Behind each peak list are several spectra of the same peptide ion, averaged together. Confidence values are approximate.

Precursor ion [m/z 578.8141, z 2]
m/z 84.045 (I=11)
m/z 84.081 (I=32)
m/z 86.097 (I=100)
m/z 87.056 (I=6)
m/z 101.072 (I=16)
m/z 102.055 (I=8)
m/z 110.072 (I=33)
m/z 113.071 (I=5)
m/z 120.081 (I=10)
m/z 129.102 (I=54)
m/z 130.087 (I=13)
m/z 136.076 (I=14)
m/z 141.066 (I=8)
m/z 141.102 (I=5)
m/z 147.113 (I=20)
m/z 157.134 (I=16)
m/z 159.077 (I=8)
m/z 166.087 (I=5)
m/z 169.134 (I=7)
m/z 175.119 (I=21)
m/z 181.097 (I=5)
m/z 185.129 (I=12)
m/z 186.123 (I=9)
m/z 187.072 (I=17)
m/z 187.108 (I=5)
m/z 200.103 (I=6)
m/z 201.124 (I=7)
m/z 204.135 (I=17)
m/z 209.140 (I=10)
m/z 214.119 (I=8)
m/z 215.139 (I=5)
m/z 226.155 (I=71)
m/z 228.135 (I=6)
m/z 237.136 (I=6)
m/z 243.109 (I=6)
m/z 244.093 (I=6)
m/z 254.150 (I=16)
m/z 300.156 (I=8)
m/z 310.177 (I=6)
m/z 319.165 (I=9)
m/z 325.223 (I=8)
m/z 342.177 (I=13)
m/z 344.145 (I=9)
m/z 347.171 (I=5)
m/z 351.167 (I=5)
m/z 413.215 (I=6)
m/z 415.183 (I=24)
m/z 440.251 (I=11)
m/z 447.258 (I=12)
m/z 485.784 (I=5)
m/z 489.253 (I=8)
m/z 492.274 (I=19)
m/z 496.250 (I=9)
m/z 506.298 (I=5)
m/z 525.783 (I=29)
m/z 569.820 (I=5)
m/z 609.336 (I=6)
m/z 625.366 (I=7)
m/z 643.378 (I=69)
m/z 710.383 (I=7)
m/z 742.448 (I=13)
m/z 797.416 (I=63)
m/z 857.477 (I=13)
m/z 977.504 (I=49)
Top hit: ADLN(+0.98)VPVKDGK
Assignment confidence: confident
Other candidates: none
Molecular formula: C50H85N13O18 | Bonds covered: 8 of 10 | From protein: Phosphoglycerate kinase (pgk, P0A799) | Position in protein: 20-30
Labelled peaks: 84.08 = imm K-NH3, 86.10 = imm L/I, 129.10 = y1-H2O, 130.09 = y1-NH3, 147.11 = y1, 159.08 = a2, 186.12 = y2-H2O, 187.07 = b2, 187.11 = y2-NH3, 204.14 = y2, 300.16 = b3, 319.17 = y3, 325.22 = int. PVK, 344.15 = int. DLN(+0.98), 415.18 = b4, 440.25 = int. PVKD, 447.26 = y4, 485.78 = y9 2+, 625.37 = y6-H2O, 643.38 = y6, 742.45 = y7, 857.48 = y8

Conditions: Material from Escherichia coli was analysed. Tandem mass spectra were obtained by HCD.